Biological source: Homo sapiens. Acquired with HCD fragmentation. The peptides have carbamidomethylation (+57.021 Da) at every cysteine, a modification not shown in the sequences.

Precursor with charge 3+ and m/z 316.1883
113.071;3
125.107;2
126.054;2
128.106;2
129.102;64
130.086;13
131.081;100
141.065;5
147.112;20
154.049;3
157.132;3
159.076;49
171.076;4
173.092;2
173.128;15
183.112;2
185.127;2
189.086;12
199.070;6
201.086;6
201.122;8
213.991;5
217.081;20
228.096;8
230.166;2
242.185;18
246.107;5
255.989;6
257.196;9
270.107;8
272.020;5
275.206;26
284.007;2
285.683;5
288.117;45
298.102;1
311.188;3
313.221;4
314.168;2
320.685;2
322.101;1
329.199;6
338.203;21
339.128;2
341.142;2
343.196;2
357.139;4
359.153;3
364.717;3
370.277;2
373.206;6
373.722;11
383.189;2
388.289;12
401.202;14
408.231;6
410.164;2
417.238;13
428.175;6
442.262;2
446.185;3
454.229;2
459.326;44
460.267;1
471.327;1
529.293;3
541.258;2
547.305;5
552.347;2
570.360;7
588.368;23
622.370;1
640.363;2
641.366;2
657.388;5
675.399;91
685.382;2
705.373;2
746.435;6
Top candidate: LSASQ[Deamidated]KALK - 0.98
Modified residues: deamidation on Q5 | Error: -6.8 ppm | Matched intensity: 54% | Cleavages seen: 6 of 8 | Measured neutral mass: 945.543 Da
Assignments:
129.102 y1-H2O
130.086 y1-NH3
147.112 y1
173.128 a2
183.112 b2-H2O
201.122 b2
228.096 int SAS-H2O
230.166 y4++
242.185 y2-H2O
246.107 int SAS
270.107 int ASQ[Deamidated]-H2O
288.117 int ASQ[Deamidated]
313.221 y3-H2O
329.199 y6-H2O++
338.203 y6++
364.717 y7-H2O++
373.722 y7++
408.231 y8-H2O++
417.238 y8++
442.262 int Q[Deamidated]KAL
459.326 y4
588.368 y5
657.388 y6-H2O
675.399 y6
746.435 y7